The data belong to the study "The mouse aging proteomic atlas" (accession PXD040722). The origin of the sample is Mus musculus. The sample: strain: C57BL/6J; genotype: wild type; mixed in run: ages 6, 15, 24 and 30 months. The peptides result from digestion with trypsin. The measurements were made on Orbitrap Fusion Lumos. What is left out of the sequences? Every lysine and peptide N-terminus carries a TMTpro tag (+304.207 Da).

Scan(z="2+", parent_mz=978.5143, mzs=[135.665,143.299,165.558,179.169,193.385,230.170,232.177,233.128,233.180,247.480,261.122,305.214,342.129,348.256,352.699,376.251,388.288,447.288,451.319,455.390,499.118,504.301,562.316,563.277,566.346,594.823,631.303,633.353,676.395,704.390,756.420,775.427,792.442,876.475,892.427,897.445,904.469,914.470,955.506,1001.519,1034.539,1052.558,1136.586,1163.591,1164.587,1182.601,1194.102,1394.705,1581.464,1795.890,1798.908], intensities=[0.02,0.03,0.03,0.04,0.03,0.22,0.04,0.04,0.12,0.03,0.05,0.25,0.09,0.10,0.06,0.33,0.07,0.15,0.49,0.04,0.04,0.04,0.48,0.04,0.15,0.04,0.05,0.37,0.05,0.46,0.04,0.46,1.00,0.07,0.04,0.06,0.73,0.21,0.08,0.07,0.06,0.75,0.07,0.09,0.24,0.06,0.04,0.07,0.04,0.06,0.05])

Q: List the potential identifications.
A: AADAAAEPYPEDK
P(correct): 99%
Other possibilities: nothing close

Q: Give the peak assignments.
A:
233.13,int. PY-CO
261.12,int. PY
305.21,cleaved tag
342.13,int. PED
348.26,a1
376.25,b1
447.29,b2
451.32,y1
562.32,b3
566.35,y2
633.35,b4
676.40,a5
704.39,b5
775.43,b6
792.44,y4
876.48,a7
904.47,b7
955.51,y5
1001.52,b8
1034.54,y6-H2O
1052.56,y6
1136.59,a9
1163.59,y7-H2O
1164.59,b9
1394.71,y10

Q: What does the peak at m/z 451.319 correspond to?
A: Ion: y1. m/z: 451.319. Corresponds to the last residue (K), charge 1+.